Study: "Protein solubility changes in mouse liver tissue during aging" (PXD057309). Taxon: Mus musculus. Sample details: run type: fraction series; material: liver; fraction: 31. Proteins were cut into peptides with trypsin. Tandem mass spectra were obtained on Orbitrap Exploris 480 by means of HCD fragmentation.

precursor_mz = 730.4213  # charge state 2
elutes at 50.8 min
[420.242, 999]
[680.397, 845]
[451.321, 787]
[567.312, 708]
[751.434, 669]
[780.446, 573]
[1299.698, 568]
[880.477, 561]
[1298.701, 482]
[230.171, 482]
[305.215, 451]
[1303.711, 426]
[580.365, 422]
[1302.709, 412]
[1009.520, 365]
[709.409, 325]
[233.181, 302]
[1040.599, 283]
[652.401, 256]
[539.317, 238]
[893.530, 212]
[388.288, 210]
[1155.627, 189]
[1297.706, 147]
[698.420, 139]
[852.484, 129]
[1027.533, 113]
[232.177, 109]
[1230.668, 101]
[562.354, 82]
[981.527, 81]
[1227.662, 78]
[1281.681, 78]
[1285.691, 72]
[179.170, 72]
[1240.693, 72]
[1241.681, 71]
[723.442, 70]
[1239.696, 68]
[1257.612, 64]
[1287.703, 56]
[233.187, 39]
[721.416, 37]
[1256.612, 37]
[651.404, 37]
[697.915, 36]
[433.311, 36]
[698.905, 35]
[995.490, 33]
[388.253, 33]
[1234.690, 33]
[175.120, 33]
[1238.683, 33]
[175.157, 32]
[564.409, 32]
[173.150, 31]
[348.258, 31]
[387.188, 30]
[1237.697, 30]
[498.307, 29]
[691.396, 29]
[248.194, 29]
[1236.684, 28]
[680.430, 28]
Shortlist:
1. [+304.2071]-DFLAEEK[+304.2071] (prob. 99%)
Molecular formula: C54[13C]14H108N10[15N]4O20
Calculated monoisotopic mass: 1458.8215 Da
Error: +4.5 ppm
Explained intensity: 62%
Bonds covered: 6 of 6
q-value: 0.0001
Neutral mass: 1458.828 Da
Order not fixed by the main ion series: none
Ion assignments: 305.215 (tag ion) | 420.242 (b(1)) | 433.311 (y(1)-H2O) | 451.321 (y(1)) | 539.317 (a(2)) | 562.354 (y(2)-H2O) | 567.312 (b(2)) | 580.365 (y(2)) | 652.401 (a(3)) | 680.397 (b(3)) | 691.396 (y(3)-H2O) | 709.409 (y(3)) | 721.416 (parent-H2O++) | 723.442 (a(4)) | 751.434 (b(4)) | 780.446 (y(4)) | 852.484 (a(5)) | 880.477 (b(5)) | 893.530 (y(5)) | 981.527 (a(6)) | 1009.520 (b(6)) | 1040.599 (y(6))